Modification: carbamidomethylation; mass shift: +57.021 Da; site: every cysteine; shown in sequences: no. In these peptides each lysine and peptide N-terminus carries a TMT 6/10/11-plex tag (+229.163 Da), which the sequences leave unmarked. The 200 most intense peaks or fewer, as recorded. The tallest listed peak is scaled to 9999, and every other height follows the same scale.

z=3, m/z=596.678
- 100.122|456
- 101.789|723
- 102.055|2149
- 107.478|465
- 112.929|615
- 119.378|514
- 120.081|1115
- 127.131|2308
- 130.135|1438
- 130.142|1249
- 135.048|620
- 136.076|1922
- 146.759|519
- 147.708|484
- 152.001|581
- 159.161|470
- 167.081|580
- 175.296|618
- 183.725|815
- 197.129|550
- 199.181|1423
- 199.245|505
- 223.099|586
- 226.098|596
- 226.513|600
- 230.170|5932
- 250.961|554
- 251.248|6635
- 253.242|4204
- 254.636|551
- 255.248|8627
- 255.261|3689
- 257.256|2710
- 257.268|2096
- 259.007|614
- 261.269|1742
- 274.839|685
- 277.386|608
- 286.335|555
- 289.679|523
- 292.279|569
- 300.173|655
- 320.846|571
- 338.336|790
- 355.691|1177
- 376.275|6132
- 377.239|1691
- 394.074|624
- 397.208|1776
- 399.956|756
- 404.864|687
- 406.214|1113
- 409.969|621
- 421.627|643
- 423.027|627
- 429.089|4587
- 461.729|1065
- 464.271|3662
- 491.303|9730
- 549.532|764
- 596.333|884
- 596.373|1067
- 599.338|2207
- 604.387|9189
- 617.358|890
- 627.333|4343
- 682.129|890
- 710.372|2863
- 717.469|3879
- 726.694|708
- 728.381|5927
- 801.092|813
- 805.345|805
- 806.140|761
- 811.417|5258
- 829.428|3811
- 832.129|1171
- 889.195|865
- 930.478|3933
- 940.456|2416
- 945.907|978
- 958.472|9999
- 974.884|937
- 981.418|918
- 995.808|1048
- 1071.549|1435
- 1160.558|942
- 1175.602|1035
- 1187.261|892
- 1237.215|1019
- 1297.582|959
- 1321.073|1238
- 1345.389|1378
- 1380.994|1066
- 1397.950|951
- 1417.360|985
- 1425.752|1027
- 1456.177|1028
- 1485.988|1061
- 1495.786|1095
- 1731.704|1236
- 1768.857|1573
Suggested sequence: FSYTTELLLDK
Estimated probability: 0.99
PTMs: only the fixed ones
Chemical formula: C78[13C]8H136N14[15N]2O24
Calculated mass: 1787.0122 Da
Share of listed intensity explained: 50%
Protein: Microsomal triglyceride transfer protein (A0A3Q2CVG4)
Protein's organism: Cyprinodon variegatus
Observed mass: 1787.012 Da
Order not shown by the fragments: none
What each peak is:
958.47	b6
491.30	y2
604.39	y3
376.28	y1
230.17	tag ion
728.38	b4
811.42	b5-H2O
627.33	b3
930.48	a6
717.47	y4
829.43	b5
464.27	b2
710.37	b4-H2O
940.46	b6-H2O
127.13	reporter ion
599.34	a3
102.06	E immonium
136.08	Y immonium
377.24	b1
130.14	reporter ion
1071.55	b7
130.14	reporter ion
120.08	F immonium

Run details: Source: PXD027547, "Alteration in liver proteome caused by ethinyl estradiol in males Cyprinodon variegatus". This sample is of Cyprinodon variegatus origin. Sample details: run type: fraction series; material: liver; sex: male; TMT mix: 5 ethinyl estradiol 100 ng/L pools and 5 solvent control (DMSO) pools; time: 7 days exposure. The enzyme used for digestion was trypsin. Run on LTQ Orbitrap Elite.